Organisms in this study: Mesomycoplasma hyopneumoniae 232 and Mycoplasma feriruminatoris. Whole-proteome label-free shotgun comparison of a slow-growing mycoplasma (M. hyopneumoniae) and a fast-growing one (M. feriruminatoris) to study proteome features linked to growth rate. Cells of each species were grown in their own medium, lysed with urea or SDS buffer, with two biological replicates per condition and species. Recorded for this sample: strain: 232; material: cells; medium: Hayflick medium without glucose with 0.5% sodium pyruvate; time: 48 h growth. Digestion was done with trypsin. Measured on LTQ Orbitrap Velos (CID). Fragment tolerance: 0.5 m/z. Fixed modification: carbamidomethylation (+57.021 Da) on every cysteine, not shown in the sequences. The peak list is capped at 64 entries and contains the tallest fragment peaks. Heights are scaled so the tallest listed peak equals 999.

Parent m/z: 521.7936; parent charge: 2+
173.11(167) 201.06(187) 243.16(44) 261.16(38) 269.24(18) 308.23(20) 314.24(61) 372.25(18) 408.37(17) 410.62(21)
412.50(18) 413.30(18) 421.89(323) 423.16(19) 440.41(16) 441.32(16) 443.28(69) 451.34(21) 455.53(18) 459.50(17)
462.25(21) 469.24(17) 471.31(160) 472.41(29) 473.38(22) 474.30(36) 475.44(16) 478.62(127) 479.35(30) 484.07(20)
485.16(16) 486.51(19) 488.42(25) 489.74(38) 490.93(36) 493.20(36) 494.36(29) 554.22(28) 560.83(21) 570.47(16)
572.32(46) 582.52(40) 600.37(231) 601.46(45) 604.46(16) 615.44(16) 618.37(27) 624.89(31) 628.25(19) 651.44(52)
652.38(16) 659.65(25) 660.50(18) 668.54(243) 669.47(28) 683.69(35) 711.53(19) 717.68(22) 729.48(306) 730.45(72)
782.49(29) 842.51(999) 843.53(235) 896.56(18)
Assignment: TVLEEPINK
Chance of being right: 99%
PTMs: none
Matched intensity: 70%
Cleavages seen: 5 of 8
Precursor neutral mass: 1041.573 Da
Stretches of unproven order: T1-V2, P6-I7, N8-K9
Explained peaks:
m/z 173.11: a2
m/z 201.06: b2
m/z 243.16: y2-H2O
m/z 261.16: y2
m/z 314.24: b3
m/z 421.89: y7++
m/z 443.28: b4
m/z 471.31: y4
m/z 472.41: y4 isotope
m/z 554.22: b5-H2O
m/z 572.32: b5
m/z 600.37: y5
m/z 601.46: y5 isotope
m/z 651.44: b6-H2O
m/z 652.38: b6-H2O isotope
m/z 729.48: y6
m/z 730.45: y6 isotope
m/z 782.49: b7
m/z 842.51: y7
m/z 843.53: y7 isotope